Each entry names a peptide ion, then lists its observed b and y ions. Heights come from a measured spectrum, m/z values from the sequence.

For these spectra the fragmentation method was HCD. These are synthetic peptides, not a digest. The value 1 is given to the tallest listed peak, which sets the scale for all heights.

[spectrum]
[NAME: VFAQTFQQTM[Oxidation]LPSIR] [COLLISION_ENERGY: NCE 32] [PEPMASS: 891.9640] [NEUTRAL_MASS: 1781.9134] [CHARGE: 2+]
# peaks
(175.119, 0.170) [y1]
(247.144, 0.540) [b2]
(288.203, 0.040) [y2]
(318.181, 0.180) [b3]
(375.235, 0.080) [y3]
(446.240, 0.060) [b4]
(472.288, 1.000) [y4]
(547.287, 0.060) [b5]
(585.372, 0.250) [y5]
(618.824, 0.010) [y10 2+]
(694.356, 0.030) [b6]
(732.407, 0.130) [y6]
(822.414, 0.030) [b7]
(833.455, 0.310) [y7]
(950.473, 0.020) [b8]
(961.514, 0.280) [y8]
(1089.572, 0.290) [y9]
(1236.641, 0.270) [y10]
(1337.688, 0.240) [y11]
(1465.747, 0.040) [y12]
(1536.784, 0.050) [y13]

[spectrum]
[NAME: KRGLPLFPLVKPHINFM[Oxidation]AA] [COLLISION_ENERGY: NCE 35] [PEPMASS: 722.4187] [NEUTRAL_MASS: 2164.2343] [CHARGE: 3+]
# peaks
(161.092, 0.250) [y2]
(276.684, 0.180) [b5 2+]
(285.203, 0.060) [b2]
(308.127, 0.210) [y3]
(333.227, 0.300) [b6 2+]
(406.761, 0.610) [b7 2+]
(455.196, 0.030) [y4]
(455.287, 0.460) [b8 2+]
(511.829, 0.270) [b9 2+]
(552.362, 0.050) [b5]
(561.363, 0.120) [b10 2+]
(625.411, 0.020) [b11 2+]
(665.446, 0.610) [b6]
(673.937, 0.030) [b12 2+]
(677.371, 0.070) [y12 2+]
(742.467, 0.160) [b13 2+]
(799.009, 0.100) [b14 2+]
(812.514, 1.000) [b7]
(819.382, 0.040) [y7]
(856.030, 0.120) [b15 2+]
(916.435, 0.150) [y8]
(929.564, 0.050) [b16 2+]
(1022.651, 0.100) [b9]
(1044.530, 0.060) [y9]
(1121.719, 0.110) [b10]
(1143.598, 0.050) [y10]
(1249.814, 0.060) [b11]
(1256.682, 0.030) [y11]
(1353.735, 0.050) [y12]

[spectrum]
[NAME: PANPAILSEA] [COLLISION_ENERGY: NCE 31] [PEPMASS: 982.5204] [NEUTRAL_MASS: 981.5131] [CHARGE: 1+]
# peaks
(169.097, 0.250) [b2]
(283.140, 1.000) [b3]
(380.193, 0.150) [b4]
(451.230, 0.740) [b5]
(564.314, 0.460) [b6]
(677.398, 0.200) [b7]
(700.388, 0.160) [y7]
(764.430, 0.090) [b8]

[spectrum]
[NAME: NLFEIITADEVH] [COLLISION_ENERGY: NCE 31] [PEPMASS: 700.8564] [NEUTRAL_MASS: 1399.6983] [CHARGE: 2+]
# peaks
(156.077, 1.000) [y1]
(228.134, 0.330) [b2]
(255.145, 0.100) [y2]
(375.203, 0.240) [b3]
(384.188, 0.050) [y3]
(499.215, 0.060) [y4]
(504.245, 0.160) [b4]
(570.252, 0.100) [y5]
(671.299, 0.190) [y6]
(784.384, 0.290) [y7]
(897.468, 0.180) [y8]
(1026.510, 0.140) [y9]
(1173.579, 0.100) [y10]

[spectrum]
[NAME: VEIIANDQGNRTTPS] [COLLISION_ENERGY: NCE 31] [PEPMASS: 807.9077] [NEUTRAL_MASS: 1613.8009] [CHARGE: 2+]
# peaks
(203.103, 0.850) [y2]
(229.118, 1.000) [b2]
(304.150, 0.060) [y3]
(342.202, 0.670) [b3]
(455.286, 0.100) [b4]
(526.324, 0.040) [b5]
(561.299, 0.050) [y5]
(675.342, 0.050) [y6]
(732.363, 0.150) [y7]
(755.393, 0.040) [b7]
(860.422, 0.200) [y8]
(883.452, 0.020) [b8]
(975.449, 0.150) [y9]
(1089.492, 0.350) [y10]
(1160.529, 0.620) [y11]
(1210.617, 0.030) [b11]
(1273.613, 0.240) [y12]
(1311.665, 0.030) [b12]
(1386.697, 0.060) [y13]
(1412.713, 0.190) [b13]

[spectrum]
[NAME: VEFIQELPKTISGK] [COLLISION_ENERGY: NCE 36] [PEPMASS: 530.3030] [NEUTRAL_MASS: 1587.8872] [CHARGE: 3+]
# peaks
(147.113, 0.070) [y1]
(204.134, 0.120) [y2]
(229.118, 0.540) [b2]
(291.166, 0.240) [y3]
(365.727, 0.120) [y7 2+]
(376.187, 0.050) [b3]
(404.250, 0.090) [y4]
(422.269, 0.080) [y8 2+]
(486.790, 0.030) [y9 2+]
(505.298, 0.200) [y5]
(542.805, 0.150) [b9 2+]
(550.819, 0.120) [y10 2+]
(607.361, 0.130) [y11 2+]
(633.393, 0.080) [y6]
(680.895, 0.050) [y12 2+]
(730.446, 1.000) [y7]
(745.417, 0.030) [y13 2+]
(843.530, 0.270) [y8]
(972.572, 0.310) [y9]
(1084.604, 0.110) [b9]
(1100.631, 0.160) [y10]
(1213.715, 0.030) [y11]